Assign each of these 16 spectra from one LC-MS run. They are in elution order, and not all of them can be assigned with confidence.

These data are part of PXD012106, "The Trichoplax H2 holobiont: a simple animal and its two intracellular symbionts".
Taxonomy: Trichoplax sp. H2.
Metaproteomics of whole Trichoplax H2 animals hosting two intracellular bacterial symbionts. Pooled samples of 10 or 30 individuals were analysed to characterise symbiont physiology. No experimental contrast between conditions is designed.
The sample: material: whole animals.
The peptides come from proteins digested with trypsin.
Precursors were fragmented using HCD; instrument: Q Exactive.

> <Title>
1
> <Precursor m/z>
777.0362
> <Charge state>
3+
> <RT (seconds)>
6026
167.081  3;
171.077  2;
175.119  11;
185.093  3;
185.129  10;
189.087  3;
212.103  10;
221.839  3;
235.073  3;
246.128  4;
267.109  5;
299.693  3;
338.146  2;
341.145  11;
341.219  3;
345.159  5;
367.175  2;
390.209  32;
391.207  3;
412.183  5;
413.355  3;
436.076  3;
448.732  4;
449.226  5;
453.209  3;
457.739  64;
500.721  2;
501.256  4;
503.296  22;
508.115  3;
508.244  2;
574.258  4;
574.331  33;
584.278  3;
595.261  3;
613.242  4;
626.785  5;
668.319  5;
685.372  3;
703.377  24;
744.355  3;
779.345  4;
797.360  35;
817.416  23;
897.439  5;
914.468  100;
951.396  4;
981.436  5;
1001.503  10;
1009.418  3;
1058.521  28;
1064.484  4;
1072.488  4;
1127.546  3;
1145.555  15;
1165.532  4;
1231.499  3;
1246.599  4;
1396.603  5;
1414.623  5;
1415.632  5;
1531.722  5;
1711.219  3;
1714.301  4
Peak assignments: y1 (175.119), y3 (390.209), y4 (503.296), y5 (574.331), y6 (703.377), y7 (817.416), y8 (914.468), y8²⁺ (457.739), y9 (1001.503), y9²⁺ (501.256), y10 (1058.521), y11 (1145.555), y12 (1246.599), y15 (1531.722), y20²⁺ (1072.488), b2 (185.129), b3 (345.159), b6 (668.319), b7 (797.360), b14 (1414.623), y8-NH3 (897.439), y8-H2O²⁺ (448.732), y8-NH3²⁺ (449.226), y11-H2O (1127.546), b7-H2O (779.345), b10-H2O (1064.484), b11-H2O (1165.532), b12-H2O²⁺ (626.785), int PS-H2O (167.081), int ST-H2O (171.077), int PS (185.093), int ST (189.087), int PN (212.103), int HE (267.109), int PNE (341.145), int PNEA (412.183), int SVHE (453.209), b14 13C (1415.632)
Assignment: LAC(+57.02)SVHEPSTTSGSPNEALSQR with an M+1 precursor
Match confidence: secure, 99%
Other candidates: none in contention
Theoretical neutral mass: 2327.0812 Da
Matched intensity: 86%
Protein match: Transformation/transcription domain-associated protein (TRIADDRAFT_23101, B3RQK5)

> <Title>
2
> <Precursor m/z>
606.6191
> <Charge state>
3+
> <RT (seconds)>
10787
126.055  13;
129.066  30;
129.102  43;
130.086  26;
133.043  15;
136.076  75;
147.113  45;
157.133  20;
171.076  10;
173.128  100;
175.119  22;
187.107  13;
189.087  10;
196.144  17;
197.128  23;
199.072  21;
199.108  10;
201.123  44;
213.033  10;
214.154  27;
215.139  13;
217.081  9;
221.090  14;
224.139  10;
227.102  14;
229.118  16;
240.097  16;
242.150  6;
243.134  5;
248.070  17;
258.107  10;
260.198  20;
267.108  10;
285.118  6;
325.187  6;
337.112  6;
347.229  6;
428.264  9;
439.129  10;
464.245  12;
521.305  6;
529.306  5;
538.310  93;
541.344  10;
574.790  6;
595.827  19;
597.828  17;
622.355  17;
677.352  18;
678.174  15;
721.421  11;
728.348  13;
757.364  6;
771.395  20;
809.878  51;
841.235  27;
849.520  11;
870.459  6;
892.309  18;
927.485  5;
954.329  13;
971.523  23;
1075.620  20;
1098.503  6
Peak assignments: y1 (147.113), y2 (260.198), y4 (521.305), y7 (849.520), y9 (1075.620), y9²⁺ (538.310), y10²⁺ (595.827), y11²⁺ (677.352), y12²⁺ (757.364), b2 (217.081), y1-H2O (129.102), y1-NH3 (130.086), y9-H2O²⁺ (529.306), b2-H2O (199.072), a2 (189.087), int C(+57.02)YD (439.129), immonium C(cam) (133.043), immonium Y (136.076)
Assignment: ESSC(+57.02)YDPETVKNFLK with an M+1 precursor
Match confidence: secure, 99%
Other candidates: none in contention
Theoretical neutral mass: 1815.8349 Da
Matched intensity: 37%
Protein match: Clathrin heavy chain (TRIADDRAFT_51044, B3SAN9)

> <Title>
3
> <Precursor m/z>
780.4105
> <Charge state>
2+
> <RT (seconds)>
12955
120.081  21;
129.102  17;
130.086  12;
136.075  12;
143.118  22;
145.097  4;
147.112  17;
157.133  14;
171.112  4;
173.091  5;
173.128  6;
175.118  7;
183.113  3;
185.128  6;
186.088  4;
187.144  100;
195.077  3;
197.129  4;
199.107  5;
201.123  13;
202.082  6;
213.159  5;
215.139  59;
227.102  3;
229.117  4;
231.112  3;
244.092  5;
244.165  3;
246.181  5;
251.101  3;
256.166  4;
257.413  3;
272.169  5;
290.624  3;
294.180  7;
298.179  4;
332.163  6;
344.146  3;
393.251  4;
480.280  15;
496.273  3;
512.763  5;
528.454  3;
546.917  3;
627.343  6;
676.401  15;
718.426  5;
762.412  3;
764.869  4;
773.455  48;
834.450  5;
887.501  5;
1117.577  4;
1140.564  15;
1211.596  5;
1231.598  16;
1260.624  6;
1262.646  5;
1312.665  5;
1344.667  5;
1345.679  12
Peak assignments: y1 (147.112), y2 (246.181), y3 (393.251), y4 (480.280), y6 (676.401), y7 (773.455), y8 (887.501), y11 (1231.598), y12 (1344.667), b2 (215.139), y1-H2O (129.102), y1-NH3 (130.086), b2-H2O (197.129), a2 (187.144), int ID-CO (201.123), int ID (229.117), int PPV (294.180), int IDD (344.146), immonium F (120.081), y12 13C (1345.679)
Assignment: TIIDDNNPPVSFVK with an M+1 precursor
Match confidence: secure, 99%
Other candidates: none in contention
Theoretical neutral mass: 1557.8039 Da
Matched intensity: 63%
Protein match: WDR5-like beta-propeller domain-containing protein (TRIADDRAFT_53331, B3RNX9)

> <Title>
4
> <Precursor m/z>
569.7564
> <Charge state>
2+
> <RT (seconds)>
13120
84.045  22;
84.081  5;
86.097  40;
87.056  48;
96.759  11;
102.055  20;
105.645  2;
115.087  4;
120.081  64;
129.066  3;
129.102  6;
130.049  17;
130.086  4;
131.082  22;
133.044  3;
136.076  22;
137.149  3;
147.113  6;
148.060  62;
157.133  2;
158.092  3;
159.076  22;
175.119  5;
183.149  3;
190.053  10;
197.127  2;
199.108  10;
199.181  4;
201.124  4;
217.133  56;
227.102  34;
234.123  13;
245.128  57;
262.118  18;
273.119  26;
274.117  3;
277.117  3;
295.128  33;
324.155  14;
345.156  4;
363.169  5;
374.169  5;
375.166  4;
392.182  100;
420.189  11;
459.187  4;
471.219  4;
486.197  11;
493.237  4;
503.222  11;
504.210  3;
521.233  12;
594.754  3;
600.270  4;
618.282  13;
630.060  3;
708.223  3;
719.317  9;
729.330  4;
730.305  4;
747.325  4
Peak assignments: y1 (148.060), y2 (295.128), y3 (392.182), y6 (719.317), b2 (159.076), b3 (273.119), b4 (420.189), b5 (521.233), b6 (618.282), b7 (747.325), y1-H2O (130.049), y2-H2O (277.117), y3-H2O (374.169), b5-H2O (503.222), b5-NH3 (504.210), b6-H2O (600.270), b7-NH3 (730.305), a2 (131.082), a3 (245.128), a5 (493.237), int TP (199.108), int PE (227.102), int NF-CO (234.123), int NF (262.118), int PEP (324.155), int NFT-H2O (345.156), int NFT (363.169), immonium E-H2O (84.045), immonium N (87.056), immonium E (102.055), immonium F (120.081)
Assignment: SANFTPEPFE
Match confidence: favoured, 75%
Other candidates: none in contention

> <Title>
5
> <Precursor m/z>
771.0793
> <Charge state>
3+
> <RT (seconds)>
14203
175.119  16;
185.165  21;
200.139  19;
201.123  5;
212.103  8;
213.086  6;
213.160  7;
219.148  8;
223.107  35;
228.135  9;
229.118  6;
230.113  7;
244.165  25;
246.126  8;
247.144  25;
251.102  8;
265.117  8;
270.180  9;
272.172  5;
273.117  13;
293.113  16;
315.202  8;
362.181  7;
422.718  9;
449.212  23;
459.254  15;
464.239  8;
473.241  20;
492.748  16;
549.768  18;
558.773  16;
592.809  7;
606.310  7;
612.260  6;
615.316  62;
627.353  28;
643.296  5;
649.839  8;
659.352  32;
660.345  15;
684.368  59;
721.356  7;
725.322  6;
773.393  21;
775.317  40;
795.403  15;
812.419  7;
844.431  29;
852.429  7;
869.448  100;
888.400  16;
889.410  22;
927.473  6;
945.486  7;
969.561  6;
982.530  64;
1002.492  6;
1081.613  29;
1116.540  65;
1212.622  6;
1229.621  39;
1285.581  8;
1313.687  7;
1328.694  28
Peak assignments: none made
Assignment: none found

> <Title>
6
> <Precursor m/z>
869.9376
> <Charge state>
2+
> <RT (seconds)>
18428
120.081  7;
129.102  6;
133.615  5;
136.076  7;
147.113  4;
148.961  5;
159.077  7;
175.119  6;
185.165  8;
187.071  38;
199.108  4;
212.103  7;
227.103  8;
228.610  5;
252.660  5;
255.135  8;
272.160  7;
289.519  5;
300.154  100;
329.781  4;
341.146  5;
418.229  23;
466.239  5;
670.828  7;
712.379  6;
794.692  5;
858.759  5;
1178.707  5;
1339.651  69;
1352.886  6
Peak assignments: y1 (175.119), y4 (466.239), y6 (712.379), y11 (1339.651), b2 (187.071), b3 (300.154), a2 (159.077), a3 (272.160), int PE-CO (199.108), int PE (227.103), int PEN (341.146), immonium F (120.081), immonium Y (136.076)
Assignment: DALVPENTWFVGYAR with an M+1 precursor
Match confidence: probable, 85%
Other candidates: none in contention
Theoretical neutral mass: 1736.8522 Da
Matched intensity: 70%
Protein match: Glucose-6-phosphate 1-dehydrogenase (TRIADDRAFT_24087, B3RUQ3)

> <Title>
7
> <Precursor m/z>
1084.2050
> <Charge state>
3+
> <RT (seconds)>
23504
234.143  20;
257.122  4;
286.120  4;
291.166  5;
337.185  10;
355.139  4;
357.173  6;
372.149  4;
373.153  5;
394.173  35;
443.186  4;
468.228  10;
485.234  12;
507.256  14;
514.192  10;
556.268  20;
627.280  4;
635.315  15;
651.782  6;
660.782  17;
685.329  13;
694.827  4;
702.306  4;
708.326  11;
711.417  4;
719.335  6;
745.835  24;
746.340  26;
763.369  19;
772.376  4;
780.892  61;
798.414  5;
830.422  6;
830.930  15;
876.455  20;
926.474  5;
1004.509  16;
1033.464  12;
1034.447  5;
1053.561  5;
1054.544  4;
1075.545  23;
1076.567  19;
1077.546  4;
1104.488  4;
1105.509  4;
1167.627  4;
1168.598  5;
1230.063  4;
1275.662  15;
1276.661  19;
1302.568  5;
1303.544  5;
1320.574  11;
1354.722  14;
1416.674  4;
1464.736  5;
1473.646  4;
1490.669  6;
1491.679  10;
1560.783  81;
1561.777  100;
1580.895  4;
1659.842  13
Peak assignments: y2 (234.143), y3 (394.173), y4 (507.256), y5 (635.315), y6 (763.369), y7 (876.455), y8 (1004.509), y9 (1075.545), y11 (1275.662), y14 (1560.783), y14²⁺ (780.892), y15 (1659.842), y15²⁺ (830.422), b3 (357.173), b4 (485.234), b5 (556.268), b6 (719.335), b9 (1033.464), b10 (1104.488), b12 (1320.574), b14 (1490.669), y6-NH3 (746.340), y14-NH3²⁺ (772.376), b6-NH3 (702.306), b12-H2O (1302.568), b12-NH3 (1303.544), b14-NH3 (1473.646), int QQ (257.122), int PGM (286.120), int DQQ (372.149), int PGMS (373.153), int DQQA (443.186), y15²⁺ 13C (830.930), y11 13C (1276.661), b14 13C (1491.679), y14 13C (1561.777)
Assignment: IDQQAYENAADTIGVVPGMSLAQLQQLC(+57.02)SK with an M+2 precursor
Match confidence: secure, 99%
Other candidates: none in contention
Theoretical neutral mass: 3247.5853 Da
Matched intensity: 75%
Protein match: Otoancorin (TRIADDRAFT_63601, B3RMR4)

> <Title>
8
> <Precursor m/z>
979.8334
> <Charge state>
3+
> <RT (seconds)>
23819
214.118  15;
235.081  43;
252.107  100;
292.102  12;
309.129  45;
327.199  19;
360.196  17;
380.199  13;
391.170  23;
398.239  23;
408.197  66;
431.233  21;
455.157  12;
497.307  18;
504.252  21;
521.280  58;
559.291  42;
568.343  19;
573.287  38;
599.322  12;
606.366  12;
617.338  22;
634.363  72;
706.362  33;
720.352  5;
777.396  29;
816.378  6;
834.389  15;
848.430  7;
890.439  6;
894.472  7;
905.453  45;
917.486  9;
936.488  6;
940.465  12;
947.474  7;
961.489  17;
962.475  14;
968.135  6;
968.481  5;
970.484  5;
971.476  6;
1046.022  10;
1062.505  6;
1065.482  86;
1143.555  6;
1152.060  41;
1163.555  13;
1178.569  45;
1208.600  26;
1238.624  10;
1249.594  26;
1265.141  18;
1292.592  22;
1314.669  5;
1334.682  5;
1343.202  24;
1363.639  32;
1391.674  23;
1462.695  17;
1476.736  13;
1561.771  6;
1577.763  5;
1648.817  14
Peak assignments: y3 (360.196), y4 (431.233), y6 (559.291), y7 (706.362), y8 (777.396), y9 (848.430), y10 (905.453), y11 (1065.482), y12 (1178.569), y13 (1249.594), y14 (1363.639), y15 (1476.736), y16 (1577.763), y17 (1648.817), y21²⁺ (1046.022), y23²⁺ (1152.060), y24²⁺ (1208.600), y25²⁺ (1265.141), y26²⁺ (1314.669), y27²⁺ (1343.202), b2 (252.107), b3 (309.129), b4 (408.197), b5 (521.280), b6 (634.363), b9 (917.486), b18²⁺ (936.488), y23-NH3²⁺ (1143.555), y27-NH3²⁺ (1334.682), b2-NH3 (235.081), b3-NH3 (292.102), b4-NH3 (391.170), b5-NH3 (504.252), b6-NH3 (617.338), a4 (380.199), a6 (606.366)
Assignment: NHGVILPDANKEATLNALC(+57.02)GAAFGAAGQR with an M+1 precursor
Match confidence: secure, 99%
Other candidates: none in contention
Theoretical neutral mass: 2935.4723 Da
Matched intensity: 74%
Protein match: methylmalonate-semialdehyde dehydrogenase (CoA acylating) (TRIADDRAFT_36962, B3RL88)

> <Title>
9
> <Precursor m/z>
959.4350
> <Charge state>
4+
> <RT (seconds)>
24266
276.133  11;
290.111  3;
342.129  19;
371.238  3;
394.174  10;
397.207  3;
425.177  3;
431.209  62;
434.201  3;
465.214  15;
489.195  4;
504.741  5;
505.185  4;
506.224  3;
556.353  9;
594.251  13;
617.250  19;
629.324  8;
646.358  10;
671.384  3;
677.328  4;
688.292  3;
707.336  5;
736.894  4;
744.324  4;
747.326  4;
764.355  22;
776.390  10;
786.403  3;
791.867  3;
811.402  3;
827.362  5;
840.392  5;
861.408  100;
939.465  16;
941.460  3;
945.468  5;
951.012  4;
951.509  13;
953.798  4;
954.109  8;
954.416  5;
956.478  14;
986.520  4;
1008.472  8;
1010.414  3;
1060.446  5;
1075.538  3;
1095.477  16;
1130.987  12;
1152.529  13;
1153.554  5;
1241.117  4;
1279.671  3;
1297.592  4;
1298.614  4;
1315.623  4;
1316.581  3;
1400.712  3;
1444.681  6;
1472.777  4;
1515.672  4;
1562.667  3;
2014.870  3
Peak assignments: y3 (394.174), y4 (465.214), y5 (594.251), y6 (707.336), y7 (764.355), y8 (861.408), y8²⁺ (431.209), y9 (1008.472), y9²⁺ (504.741), y11 (1152.529), y14 (1515.672), y20²⁺ (1095.477), y21²⁺ (1130.987), b6 (646.358), b8 (956.478), b11 (1297.592), b12 (1444.681), y7-NH3 (747.326), b6-NH3 (629.324), b7-NH3 (776.390), b8-NH3 (939.465), precursor-H2O⁴⁺ (954.416), int FQ (276.133), int PDE (342.129), int PGLE (397.207), int NYF (425.177), int VGNY (434.201), int PDEF (489.195), int PDEFQ (617.250), int PDEFQA (688.292)
Assignment: LVVGNYFYPDEFQAATYDSHAEYGSFPGLEAC(+57.02)SK with an M+2 precursor
Match confidence: probable, 90%
Other candidates: none in contention
Theoretical neutral mass: 3831.7039 Da
Matched intensity: 75%
Protein match: GP-PDE domain-containing protein (TRIADDRAFT_56748, B3RWH2)

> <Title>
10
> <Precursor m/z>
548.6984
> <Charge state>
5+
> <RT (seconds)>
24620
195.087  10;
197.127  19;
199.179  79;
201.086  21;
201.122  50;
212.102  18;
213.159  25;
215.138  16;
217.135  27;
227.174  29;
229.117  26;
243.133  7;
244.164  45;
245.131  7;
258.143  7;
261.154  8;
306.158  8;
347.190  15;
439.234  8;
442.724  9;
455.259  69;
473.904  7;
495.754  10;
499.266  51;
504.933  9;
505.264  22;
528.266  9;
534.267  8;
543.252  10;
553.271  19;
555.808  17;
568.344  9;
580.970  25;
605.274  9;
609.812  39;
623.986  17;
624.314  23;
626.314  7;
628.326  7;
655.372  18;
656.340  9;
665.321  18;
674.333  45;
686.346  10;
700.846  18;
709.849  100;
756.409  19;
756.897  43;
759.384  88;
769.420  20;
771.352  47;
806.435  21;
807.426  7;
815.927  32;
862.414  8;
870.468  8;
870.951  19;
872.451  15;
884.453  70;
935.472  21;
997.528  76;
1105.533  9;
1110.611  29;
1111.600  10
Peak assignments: y2 (244.164), y4 (455.259), y5 (568.344), y6 (655.372), b2 (195.087), b14²⁺ (756.409), b16²⁺ (870.468)
Assignment: GHMKPLGSHREPLAVEELTSIPNPK with an M+2 precursor
Match confidence: probable, 90%
Other candidates: none in contention
Theoretical neutral mass: 2736.4381 Da
Matched intensity: 11%

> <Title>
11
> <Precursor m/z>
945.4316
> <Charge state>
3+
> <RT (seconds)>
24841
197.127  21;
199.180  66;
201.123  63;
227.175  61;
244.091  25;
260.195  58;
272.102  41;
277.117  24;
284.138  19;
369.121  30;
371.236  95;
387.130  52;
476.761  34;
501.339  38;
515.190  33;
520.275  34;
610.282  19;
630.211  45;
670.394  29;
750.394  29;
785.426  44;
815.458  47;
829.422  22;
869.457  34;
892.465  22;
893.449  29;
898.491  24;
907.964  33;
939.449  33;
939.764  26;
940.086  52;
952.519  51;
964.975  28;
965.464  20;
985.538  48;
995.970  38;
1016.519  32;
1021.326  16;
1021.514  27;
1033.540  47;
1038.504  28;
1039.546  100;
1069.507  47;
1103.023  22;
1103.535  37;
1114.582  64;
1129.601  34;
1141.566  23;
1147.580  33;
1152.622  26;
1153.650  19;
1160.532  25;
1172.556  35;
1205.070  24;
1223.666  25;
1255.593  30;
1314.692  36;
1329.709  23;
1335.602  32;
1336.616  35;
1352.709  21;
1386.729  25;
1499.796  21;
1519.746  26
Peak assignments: y2 (260.195), y4 (501.339), y7 (815.458), y8 (952.519), y8²⁺ (476.761), y9 (1039.546), y9²⁺ (520.275), y10 (1152.622), y11 (1223.666), y12 (1352.709), y13 (1499.796), y13²⁺ (750.394), y16²⁺ (964.975), y17²⁺ (1038.504), y18²⁺ (1103.023), y19²⁺ (1160.532), b2 (272.102), b3 (387.130), b4 (515.190), b5 (630.211), b3-H2O (369.121), precursor-NH3³⁺ (939.764), y18²⁺ 13C (1103.535)
Assignment: C(+39.99)KDQDEFDQWFEAISHNAELQIK
Match confidence: favoured, 75%
Other candidates: none in contention

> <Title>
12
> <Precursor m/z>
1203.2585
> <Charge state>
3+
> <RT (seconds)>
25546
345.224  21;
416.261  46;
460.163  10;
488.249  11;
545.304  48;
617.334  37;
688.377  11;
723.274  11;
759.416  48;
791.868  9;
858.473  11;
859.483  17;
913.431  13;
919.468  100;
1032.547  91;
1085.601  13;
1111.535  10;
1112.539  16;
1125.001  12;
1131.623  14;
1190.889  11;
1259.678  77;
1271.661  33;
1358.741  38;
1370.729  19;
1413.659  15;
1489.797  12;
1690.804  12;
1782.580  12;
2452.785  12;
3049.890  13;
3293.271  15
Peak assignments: y3 (345.224), y4 (416.261), y5 (545.304), y8 (919.468), y9 (1032.547), y10 (1131.623), y11 (1259.678), y12 (1358.741), y13 (1489.797), b13 (1413.659), b5-H2O (488.249)
Assignment: YGVSVTDTFQTVDLYEGQNMVQVIC(+57.02)TIEALGR with an M+1 precursor
Match confidence: probable, 90%
Other candidates: none in contention
Theoretical neutral mass: 3605.7382 Da
Matched intensity: 58%
Protein match: Calponin-homology (CH) domain-containing protein (TRIADDRAFT_25453, B3RX68)

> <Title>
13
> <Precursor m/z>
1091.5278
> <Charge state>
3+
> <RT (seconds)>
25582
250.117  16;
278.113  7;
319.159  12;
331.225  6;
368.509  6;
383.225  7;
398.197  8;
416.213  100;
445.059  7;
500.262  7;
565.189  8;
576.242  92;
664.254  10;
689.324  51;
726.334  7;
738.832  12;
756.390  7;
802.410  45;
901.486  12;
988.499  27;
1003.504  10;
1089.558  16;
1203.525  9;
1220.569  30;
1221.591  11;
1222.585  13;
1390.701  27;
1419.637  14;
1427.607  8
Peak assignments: y3 (319.159), y4 (416.213), y5 (576.242), y6 (689.324), y7 (802.410), y8 (901.486), y10 (1089.558), y13 (1390.701), b2 (278.113), b5 (565.189), b6 (664.254), b13 (1419.637), a2 (250.117)
Assignment: NYDGDVQSDLLAQGFGSLGLMTSVLLC(+57.02)PDGK with an M+2 precursor
Match confidence: probable, 90%
Other candidates: none in contention
Theoretical neutral mass: 3269.5584 Da
Matched intensity: 70%
Protein match: Isocitrate dehydrogenase [NADP] (TRIADDRAFT_23270, B3RRC0)

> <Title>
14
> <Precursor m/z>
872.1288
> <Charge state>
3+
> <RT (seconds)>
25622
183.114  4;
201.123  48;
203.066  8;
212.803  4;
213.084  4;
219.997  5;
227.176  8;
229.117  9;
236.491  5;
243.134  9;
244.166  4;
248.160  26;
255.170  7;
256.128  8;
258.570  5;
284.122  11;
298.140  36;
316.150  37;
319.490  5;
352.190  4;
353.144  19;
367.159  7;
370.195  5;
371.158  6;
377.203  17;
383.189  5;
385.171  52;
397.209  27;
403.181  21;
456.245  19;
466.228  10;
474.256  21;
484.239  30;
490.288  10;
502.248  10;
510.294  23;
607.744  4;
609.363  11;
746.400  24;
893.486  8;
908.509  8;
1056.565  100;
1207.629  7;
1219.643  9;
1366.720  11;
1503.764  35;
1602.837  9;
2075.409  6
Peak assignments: y2 (248.160), y3 (377.203), y4 (490.288), y11 (1219.643), y12 (1366.720), y13 (1503.764), y14 (1602.837), y19²⁺ (1056.565), b2 (201.123), b3 (316.150), b4 (403.181), b5 (502.248), b2-H2O (183.114), b3-H2O (298.140), b4-H2O (385.171), b5-H2O (484.239), a5 (474.256), int DS (203.066), int II (227.176), int LD (229.117), int EI (243.134), int VPAE (397.209), int PAEVL (510.294), int PAEVLV (609.363)
Assignment: SLDSVPAEVLVHFESIASEIIETK with an M+1 precursor
Match confidence: probable, 90%
Other candidates: none in contention
Theoretical neutral mass: 2612.3585 Da
Matched intensity: 75%
Protein match: RNA helicase (TRIADDRAFT_55752, B3RVR9)

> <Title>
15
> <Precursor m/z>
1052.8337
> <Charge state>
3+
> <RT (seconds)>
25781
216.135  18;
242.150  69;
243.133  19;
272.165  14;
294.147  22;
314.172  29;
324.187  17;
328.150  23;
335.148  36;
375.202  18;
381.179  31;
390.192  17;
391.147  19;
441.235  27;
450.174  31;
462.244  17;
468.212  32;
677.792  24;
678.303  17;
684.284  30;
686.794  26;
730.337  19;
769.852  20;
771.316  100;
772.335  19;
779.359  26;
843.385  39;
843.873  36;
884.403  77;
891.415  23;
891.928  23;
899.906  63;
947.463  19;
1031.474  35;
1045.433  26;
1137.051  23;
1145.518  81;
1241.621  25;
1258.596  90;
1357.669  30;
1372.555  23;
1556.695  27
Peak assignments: y2 (294.147), y3 (381.179), y4 (468.212), y6 (684.284), y7 (771.316), y8 (884.403), y9 (1031.474), y10 (1145.518), y11 (1258.596), y12 (1357.669), b7 (843.385), b9 (1045.433), b12²⁺ (686.794), b14 (1556.695), b16²⁺ (899.906), b12-H2O²⁺ (677.792), b14-H2O²⁺ (769.852), b16-NH3²⁺ (891.415), int SK (216.135), int EI (243.133), int EIA (314.172), int PTE (328.150), int INF (375.202), int SSES (391.147), int PTEI (441.235)
Assignment: GLHFMQEDSPTEIAELVINFLSSESSKM(+15.99) with an M+1 precursor
Match confidence: secure, 99%
Other candidates: none in contention
Theoretical neutral mass: 3154.4839 Da
Matched intensity: 68%
Protein match: AB hydrolase-1 domain-containing protein (TRIADDRAFT_64295, B3S950)

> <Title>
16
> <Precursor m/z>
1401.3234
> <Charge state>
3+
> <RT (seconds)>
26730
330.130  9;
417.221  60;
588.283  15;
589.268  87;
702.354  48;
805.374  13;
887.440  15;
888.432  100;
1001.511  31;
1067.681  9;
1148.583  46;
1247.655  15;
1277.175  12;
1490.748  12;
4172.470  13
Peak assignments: y4 (417.221), y6 (589.268), y7 (702.354), y8 (888.432), y9 (1001.511), y10 (1148.583), y11 (1247.655), b3 (330.130), b7 (805.374)
Assignment: AEEITNFDQEDLIEDDVMILDTYNQVFIWIGN(+0.98)GANR
Match confidence: probable, 90%
Other candidates: none in contention
Theoretical neutral mass: 4200.9474 Da
Error: +0.2 ppm
Matched intensity: 84%
Protein match: HP domain-containing protein (TRIADDRAFT_54421, B3RRZ6)